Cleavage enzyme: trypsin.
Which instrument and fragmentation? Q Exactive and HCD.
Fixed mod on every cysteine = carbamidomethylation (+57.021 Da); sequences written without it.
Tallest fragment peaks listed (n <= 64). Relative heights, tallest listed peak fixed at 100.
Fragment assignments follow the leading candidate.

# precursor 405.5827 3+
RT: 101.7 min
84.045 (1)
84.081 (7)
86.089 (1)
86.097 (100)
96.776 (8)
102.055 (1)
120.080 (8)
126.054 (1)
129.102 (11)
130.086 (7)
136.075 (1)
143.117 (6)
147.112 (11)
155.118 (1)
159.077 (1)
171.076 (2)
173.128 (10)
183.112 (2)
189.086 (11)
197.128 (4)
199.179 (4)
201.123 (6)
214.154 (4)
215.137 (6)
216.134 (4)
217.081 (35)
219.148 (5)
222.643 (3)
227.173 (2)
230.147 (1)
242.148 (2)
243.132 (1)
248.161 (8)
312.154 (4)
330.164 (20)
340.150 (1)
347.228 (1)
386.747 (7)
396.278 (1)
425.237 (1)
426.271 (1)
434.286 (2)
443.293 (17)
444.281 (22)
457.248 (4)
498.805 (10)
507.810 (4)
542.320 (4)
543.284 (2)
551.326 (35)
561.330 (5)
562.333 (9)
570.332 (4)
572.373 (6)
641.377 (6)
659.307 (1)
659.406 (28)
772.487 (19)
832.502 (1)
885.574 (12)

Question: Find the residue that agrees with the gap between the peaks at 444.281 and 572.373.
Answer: The gap amounts to 128.092; the matching residue is lysine (K) at residue mass 128.095.

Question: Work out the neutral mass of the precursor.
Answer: (m/z − 1.00728) × 3 = 1213.726 Da.

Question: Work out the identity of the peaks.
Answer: 147.112 y_1 +K, 248.161 y_2 +T, 347.228 y_3 +V, 444.281 y_4 +P, 222.643 y_4++, 572.373 y_5 +K, 659.406 y_6 +S, 772.487 y_7 +L, 386.747 y_7++, 885.574 y_8 +L, 443.293 y_8++, 507.810 y_9++ +E, 551.326 y_10++ +S, 201.123 b_2 +LS, 330.164 b_3 +E, 129.102 y_1-H2O, 130.086 y_1-NH3, 230.147 y_2-H2O, 426.271 y_4-H2O, 434.286 y_8-H2O++, 498.805 y_9-H2O++, 542.320 y_10-H2O++, 183.112 b_2-H2O, 312.154 b_3-H2O, 425.237 b_4-H2O, 173.128 a_2, 189.086 internal SE-CO, 197.128 internal PV, 199.179 internal LL-CO, 215.137 internal EL-CO, 216.134 internal SK, 217.081 internal SE, 227.173 internal LL, 243.132 internal EL, 84.045 E-H2O immonium, 84.081 K-NH3 immonium, 86.097 L/I immonium, 102.055 E immonium

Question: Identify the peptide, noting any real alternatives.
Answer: LSELLSKPVTK
Match confidence: 0.99
Alternative assignments: none